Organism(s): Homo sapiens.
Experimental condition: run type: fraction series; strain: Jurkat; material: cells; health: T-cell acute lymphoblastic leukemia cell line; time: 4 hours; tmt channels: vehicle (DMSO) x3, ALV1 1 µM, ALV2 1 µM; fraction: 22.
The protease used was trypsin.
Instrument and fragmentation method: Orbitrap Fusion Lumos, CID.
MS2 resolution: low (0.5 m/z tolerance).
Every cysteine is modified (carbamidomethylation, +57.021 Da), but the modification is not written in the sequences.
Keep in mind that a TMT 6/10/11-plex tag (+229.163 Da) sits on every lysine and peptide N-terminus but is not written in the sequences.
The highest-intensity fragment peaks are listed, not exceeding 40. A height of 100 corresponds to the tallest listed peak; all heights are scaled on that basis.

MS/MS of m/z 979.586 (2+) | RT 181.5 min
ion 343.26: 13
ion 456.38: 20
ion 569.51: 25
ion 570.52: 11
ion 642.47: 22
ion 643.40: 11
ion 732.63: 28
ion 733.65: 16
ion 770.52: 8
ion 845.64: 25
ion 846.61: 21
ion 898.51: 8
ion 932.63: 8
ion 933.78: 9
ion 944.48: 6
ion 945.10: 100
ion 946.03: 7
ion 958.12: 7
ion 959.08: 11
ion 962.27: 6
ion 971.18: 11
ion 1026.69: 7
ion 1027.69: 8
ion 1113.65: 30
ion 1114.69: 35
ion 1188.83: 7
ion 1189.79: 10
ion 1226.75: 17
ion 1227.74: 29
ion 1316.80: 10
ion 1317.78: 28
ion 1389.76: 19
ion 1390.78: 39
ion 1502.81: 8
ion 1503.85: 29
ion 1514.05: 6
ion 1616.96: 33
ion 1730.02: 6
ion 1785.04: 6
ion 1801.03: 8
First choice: ILLYISQQQPVTVAR, probability 99%
PTMs: only the fixed ones
Molecular formula: C87[13C]4H153N22[15N]O24
Theoretical neutral mass: 1957.1563 Da
Matched intensity: 41%
Cleavages seen: 9 of 14
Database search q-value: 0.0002
Protein's organism: Homo sapiens
Neutral mass: 1957.157 Da
Identified fragments: b1 at 343.26, b2 at 456.38, b3 at 569.51, b3 M+1 at 570.52, y6 at 642.47, y6 M+1 at 643.40, b4 at 732.63, b4 M+1 at 733.65, y7 at 770.52, b5 at 845.64, y8 at 898.51, b6 at 932.63, y9 at 1026.69, y10 at 1113.65, b8 at 1188.83, y11 at 1226.75, b9 at 1316.80, y12 at 1389.76, y13 at 1502.81